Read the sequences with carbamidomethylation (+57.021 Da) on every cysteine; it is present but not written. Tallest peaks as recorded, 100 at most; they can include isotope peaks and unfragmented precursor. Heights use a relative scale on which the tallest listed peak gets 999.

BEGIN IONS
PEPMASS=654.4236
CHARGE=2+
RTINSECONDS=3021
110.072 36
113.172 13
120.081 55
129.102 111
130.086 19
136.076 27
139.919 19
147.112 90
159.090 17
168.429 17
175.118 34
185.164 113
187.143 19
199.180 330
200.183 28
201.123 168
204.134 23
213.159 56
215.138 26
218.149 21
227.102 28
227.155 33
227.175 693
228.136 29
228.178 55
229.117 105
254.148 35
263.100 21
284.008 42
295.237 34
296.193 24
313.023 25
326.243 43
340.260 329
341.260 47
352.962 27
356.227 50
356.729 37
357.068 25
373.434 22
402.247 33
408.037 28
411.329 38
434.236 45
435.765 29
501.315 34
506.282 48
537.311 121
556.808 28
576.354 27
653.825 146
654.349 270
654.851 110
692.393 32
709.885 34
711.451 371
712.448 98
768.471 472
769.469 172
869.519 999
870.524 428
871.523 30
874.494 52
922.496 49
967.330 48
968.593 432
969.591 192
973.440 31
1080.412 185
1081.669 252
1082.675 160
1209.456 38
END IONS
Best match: LLLVTGPLVLNR
Confidence: 99%
Monoisotopic mass: 1306.8337 Da; Intensity explained: 71%; Backbone bonds with an ion: 8 of 11; Source protein: Large ribosomal subunit protein eL6 (RPL6, Q02878); Position in protein: 172-183; Measured neutral mass: 1306.833 Da; Order taken from the database: P7-L8, L10-N11
Annotation: y1 at 175.118 | int. LV-CO at 185.164 | a2 at 199.180 | a2 13C at 200.183 | int. VT at 201.123 | int. LV at 213.159 | b2 at 227.175 | int. LN at 228.136 | b2 13C at 228.178 | int. LLV at 326.243 | b3 at 340.260 | b3 13C at 341.260 | y6^2+ at 356.227 | y6^2+ 13C at 356.729 | y3 at 402.247 | y4 at 501.315 | y6 at 711.451 | y6 13C at 712.448 | y7 at 768.471 | y7 13C at 769.469 | y8 at 869.519 | y8 13C at 870.524 | y8 13C2 at 871.523 | y9 at 968.593 | y9 13C at 969.591 | y10 at 1081.669 | y10 13C at 1082.675

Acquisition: The sample derives from Homo sapiens. Fragmentation was carried out by HCD.